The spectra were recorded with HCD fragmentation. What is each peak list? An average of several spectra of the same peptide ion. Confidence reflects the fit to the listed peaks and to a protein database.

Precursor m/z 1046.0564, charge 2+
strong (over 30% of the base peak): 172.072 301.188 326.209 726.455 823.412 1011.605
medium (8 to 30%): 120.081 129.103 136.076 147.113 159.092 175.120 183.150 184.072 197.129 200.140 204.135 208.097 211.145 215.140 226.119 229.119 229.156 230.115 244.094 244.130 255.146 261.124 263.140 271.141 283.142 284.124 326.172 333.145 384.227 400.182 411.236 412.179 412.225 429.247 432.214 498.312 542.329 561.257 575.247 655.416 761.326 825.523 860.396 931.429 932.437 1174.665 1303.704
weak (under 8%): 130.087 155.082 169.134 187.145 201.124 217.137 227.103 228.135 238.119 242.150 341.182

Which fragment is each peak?
y1-H2O = 129.103; y1-NH3 = 130.087; imm(Y) = 136.076; y1 = 147.113; imm(W) = 159.092; y2 = 204.135; int. GNV = 271.141; int. QPG = 283.142; y3 = 301.188; int. GNVE = 400.182; y4-H2O = 411.236; y4-NH3 = 412.225; y4 = 429.247; y5 = 542.329; y6 = 655.416; y7 = 726.455; y8 = 825.523; y9 = 1011.605; y10 = 1174.665; y11 = 1303.704

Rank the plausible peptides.
M[+15.9949]GKGKGNVEYWVALIQPGK [99%]